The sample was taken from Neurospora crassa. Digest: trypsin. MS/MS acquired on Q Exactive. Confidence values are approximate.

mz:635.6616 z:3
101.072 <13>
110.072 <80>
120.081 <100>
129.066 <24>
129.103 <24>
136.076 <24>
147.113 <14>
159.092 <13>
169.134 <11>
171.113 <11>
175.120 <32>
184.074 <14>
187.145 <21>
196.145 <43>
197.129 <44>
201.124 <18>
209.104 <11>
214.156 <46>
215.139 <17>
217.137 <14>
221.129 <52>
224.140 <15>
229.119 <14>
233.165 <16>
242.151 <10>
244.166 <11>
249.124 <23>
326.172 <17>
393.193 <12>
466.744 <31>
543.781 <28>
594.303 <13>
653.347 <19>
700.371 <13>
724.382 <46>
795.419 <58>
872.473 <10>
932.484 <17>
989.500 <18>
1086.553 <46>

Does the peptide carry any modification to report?
No modification to report.

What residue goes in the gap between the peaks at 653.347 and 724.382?
The interval measures 71.035 and matches alanine (A), residue mass 71.037.

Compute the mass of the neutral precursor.
With 1.00728 as the proton mass, (m/z − 1.00728) × 3 = 1903.963 Da.

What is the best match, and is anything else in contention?
* QITFLDTPGHAAFLSMR | 99%

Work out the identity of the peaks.
- a(1), 101.072
- immonium H, 110.072
- immonium F, 120.081
- y(1), 175.120
- IT-CO internal, 187.145
- IT-H2O internal, 197.129
- LS internal, 201.124
- HA internal, 209.104
- a(2), 214.156
- IT internal, 215.139
- TF-CO internal, 221.129
- b(2)-H2O, 224.140
- LD internal, 229.119
- b(2), 242.151
- TF internal, 249.124
- b(3)-NH3, 326.172
- y(3), 393.193
- y(8)^2+, 466.744
- y(10)^2+, 543.781
- y(11)^2+, 594.303
- y(5), 653.347
- b(6)-H2O, 700.371
- y(6), 724.382
- y(7), 795.419
- y(8), 932.484
- y(9), 989.500
- y(10), 1086.553

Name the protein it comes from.
Translation initiation factor IF-2, mitochondrial (NCU06103, Q7S5I4), residues 796 to 812.

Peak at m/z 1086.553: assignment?
What appears at m/z 1086.553 is y(10), namely the last 10 residues (PGHAAFLSMR), charge 1+.